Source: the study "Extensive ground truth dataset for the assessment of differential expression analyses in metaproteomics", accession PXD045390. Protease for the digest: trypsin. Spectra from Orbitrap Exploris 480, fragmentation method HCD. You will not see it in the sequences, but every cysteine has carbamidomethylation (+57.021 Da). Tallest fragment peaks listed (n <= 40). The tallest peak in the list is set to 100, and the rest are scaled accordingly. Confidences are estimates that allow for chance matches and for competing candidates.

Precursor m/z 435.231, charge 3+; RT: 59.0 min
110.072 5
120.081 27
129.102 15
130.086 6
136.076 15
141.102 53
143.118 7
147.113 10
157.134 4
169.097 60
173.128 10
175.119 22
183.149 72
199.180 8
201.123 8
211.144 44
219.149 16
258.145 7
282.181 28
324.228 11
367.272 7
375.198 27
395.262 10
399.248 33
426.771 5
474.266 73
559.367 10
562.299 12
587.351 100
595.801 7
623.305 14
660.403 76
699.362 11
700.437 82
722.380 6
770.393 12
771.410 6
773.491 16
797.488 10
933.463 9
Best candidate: LSGLYAHGMGGIK
ID confidence: strong
PTMs: none; Formula: C58H94N16O16S; Theoretical neutral mass: 1302.6754 Da; Bond coverage: 8 of 12; Precursor neutral mass: 1302.671 Da; Residues whose order the peaks leave open: G8-I12
Interpreted peaks: imm. H = 110.072, y1-H2O = 129.102, y1-NH3 = 130.086, imm. Y = 136.076, y1 = 147.113, a2 = 173.128, b2 = 201.123, b3 = 258.145, y6 = 562.299, y12²⁺ = 595.801, y7 = 699.362, y8 = 770.393, y9 = 933.463
Further peaks fit a co-eluting peptide: APLLVAER/2 at m/z 434.77, with b2 = 169.097, y1 = 175.119, b3 = 282.181, y3 = 375.198, b4 = 395.262, y4 = 474.266, y5 = 587.351, y6 = 700.437, y7 = 797.488